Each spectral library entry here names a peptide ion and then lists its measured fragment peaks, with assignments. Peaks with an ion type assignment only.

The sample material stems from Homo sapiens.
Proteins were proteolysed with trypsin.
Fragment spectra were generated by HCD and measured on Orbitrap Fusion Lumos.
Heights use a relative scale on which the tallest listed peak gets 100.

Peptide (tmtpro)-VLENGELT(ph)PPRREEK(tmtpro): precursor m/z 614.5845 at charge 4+
112.087	13	imm. R-NH3
305.215	84	tag ion
376.288	16	a1+
404.283	53	b1+
405.909	76	y7+++
451.320	100	y1+
517.367	38	b2+
551.321	11	y6-NH3++
562.351	12	y2-H2O+
608.360	23	y7++
646.410	30	b3+
649.879	14	y8-H3PO4++
709.402	10	y3+
760.452	11	b4+
817.475	12	b5+
946.516	23	b6+
1142.637	13	b8-H3PO4+
Probability correct: 0.99

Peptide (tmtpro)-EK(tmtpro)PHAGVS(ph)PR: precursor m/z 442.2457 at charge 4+
110.071	21	imm. H
112.087	14	imm. R-NH3
157.108	7	y1-H2O+
158.093	9	y1-NH3+
175.119	38	y1+
254.161	3	y2-H2O+
255.145	9	y2-NH3+
272.172	58	y2+
305.214	64	tag ion
341.193	5	y3-H3PO4+
353.193	4	y7-H3PO4++
367.562	7	b4+++
406.262	7	a1+
433.783	100	b2++
434.257	25	b1+
440.261	4	y4-H3PO4+
482.310	13	b3++
497.283	24	y5-H3PO4+
550.839	5	b4++
568.320	31	y6-H3PO4+
705.379	10	y7-H3PO4+
802.431	15	y8-H3PO4+
Probability correct: 0.99

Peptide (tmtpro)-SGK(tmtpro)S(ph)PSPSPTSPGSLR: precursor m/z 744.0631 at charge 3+
158.092	6	y1-NH3+
175.119	36	y1+
242.113	6	int(SPG)
305.214	65	tag ion
392.247	14	b1+
441.289	14	b3++
449.267	6	b2+
475.799	67	b4-H3PO4++
512.283	12	y5-NH3+
529.310	24	y5+
567.842	19	b6-H3PO4++
616.341	14	y6+
659.883	6	b8-H3PO4++
711.403	54	prec-H3PO4+++
797.413	5	y8-NH3+
814.441	27	y8+
870.981	6	y15-H3PO4++
901.474	11	y9+
979.537	10	b15-H3PO4++
980.516	13	y10-H2O+
998.526	71	y10+
1085.559	11	y11+
1164.600	18	y12-H2O+
1182.610	100	y12+
1251.632	17	y13-H3PO4+
Probability correct: 0.98

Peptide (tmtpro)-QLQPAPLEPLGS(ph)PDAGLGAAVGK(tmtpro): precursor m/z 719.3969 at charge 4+
141.102	8	int(PA-CO)
143.118	4	int(LG-CO)
169.097	9	int(PA)
171.113	6	int(LG)
183.149	21	int(PL-CO)
200.103	3	int(GAA)
211.144	21	int(PL)
213.087	4	int(PD)
226.119	5	int(QP)
242.150	8	int(LQ)
266.150	6	int(PAP)
268.166	3	int(PLG)
284.125	3	int(PDA)
305.215	19	tag ion
340.187	24	int(PLE)
379.234	3	int(PAPL)
405.279	6	a1+
433.273	62	b1+
451.320	27	y1+
508.277	4	int(PAPLE)
508.342	100	y2+
518.363	6	a2+
546.358	41	b2+
550.324	3	int(PLEPL)
590.384	7	y3-NH3+
607.410	35	y3+
646.421	12	a3+
647.244	5	int(PLGS(ph)PD)
674.416	97	b3+
678.447	19	y4+
749.485	5	y5+
771.470	4	b4+
790.410	5	y14-NH3++
798.458	5	y15-H3PO4++
806.506	14	y6+
814.511	10	a5+
825.479	3	b5-NH3+
842.505	54	b5+
976.612	7	y8+
1047.647	4	y9+
1052.642	4	b7+
1181.686	15	b8+
1259.729	5	y11+
Probability correct: 0.99

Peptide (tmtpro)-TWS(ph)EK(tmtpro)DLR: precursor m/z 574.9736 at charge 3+
157.108	2	y1-H2O+
158.092	4	y1-NH3+
159.092	2	imm. W
175.119	21	y1+
270.192	2	y2-H2O+
271.177	6	y2-NH3+
288.203	100	y2+
305.214	8	tag ion
386.203	1	y3-NH3+
403.230	2	y3+
406.262	6	b1+
418.270	2	y4++
542.315	29	prec-H3PO4+++
548.337	3	int(K(tmtpro)D)
592.341	2	b2+
610.341	2	y7-H3PO4++
611.857	2	b5-H3PO4++
659.369	2	int(EK(tmtpro)D-H2O)
661.362	2	b3-H3PO4+
669.371	29	b6-H3PO4++
677.379	2	int(EK(tmtpro)D)
790.405	2	b4-H3PO4+
1033.595	2	y6-H3PO4+
1219.672	3	y7-H3PO4+
Probability correct: 0.99